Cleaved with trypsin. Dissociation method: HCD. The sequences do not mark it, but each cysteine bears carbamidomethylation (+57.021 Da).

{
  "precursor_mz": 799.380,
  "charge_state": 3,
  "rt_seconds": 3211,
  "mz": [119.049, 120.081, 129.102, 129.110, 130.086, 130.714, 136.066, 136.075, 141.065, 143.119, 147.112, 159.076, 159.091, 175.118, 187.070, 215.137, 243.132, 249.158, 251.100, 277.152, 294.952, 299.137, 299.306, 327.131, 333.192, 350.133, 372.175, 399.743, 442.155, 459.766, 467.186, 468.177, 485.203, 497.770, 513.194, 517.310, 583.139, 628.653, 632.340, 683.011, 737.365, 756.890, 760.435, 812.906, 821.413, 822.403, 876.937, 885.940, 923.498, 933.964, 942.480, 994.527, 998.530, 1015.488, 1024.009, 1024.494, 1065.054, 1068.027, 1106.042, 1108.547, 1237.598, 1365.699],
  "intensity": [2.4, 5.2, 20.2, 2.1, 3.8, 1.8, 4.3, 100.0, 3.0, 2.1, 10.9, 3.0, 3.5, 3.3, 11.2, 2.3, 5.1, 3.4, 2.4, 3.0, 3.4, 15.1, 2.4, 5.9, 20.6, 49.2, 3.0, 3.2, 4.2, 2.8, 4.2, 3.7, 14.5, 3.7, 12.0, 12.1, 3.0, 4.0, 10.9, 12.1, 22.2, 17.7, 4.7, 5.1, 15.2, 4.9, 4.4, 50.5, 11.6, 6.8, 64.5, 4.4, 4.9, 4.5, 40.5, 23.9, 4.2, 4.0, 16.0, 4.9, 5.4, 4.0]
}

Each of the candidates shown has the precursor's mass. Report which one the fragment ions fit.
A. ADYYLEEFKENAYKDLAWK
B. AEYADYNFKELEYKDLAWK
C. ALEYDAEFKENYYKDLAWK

Answer: A (ADYYLEEFKENAYKDLAWK).

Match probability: 90%
Peak identities: 120.081: imm(F); 129.102: y1-H2O+; 130.086: y1-NH3+; 136.075: imm(Y); 147.112: y1+; 159.076: a2+; 159.091: imm(W); 187.070: b2+; 215.137: int LE-CO; 243.132: int LE; 249.158: int YL-CO; 277.152: int YL; 299.137: int YY-CO; 327.131: int YY; 333.192: y2+; 350.133: b3+; 372.175: int LEE; 442.155: int DYY; 485.203: a4+; 497.770: y8++; 513.194: b4+; 517.310: y4+; 632.340: y5+; 683.011: y16+++; 737.365: y17+++; 756.890: y12++; 760.435: y6+; 812.906: y13-NH3++; 821.413: y13++; 876.937: y14-H2O++; 885.940: y14++; 923.498: y7+; 933.964: y15-NH3++; 942.480: y15++; 994.527: y8+; 1015.488: y16-NH3++; 1024.009: y16++; 1237.598: y10+; 1365.699: y11+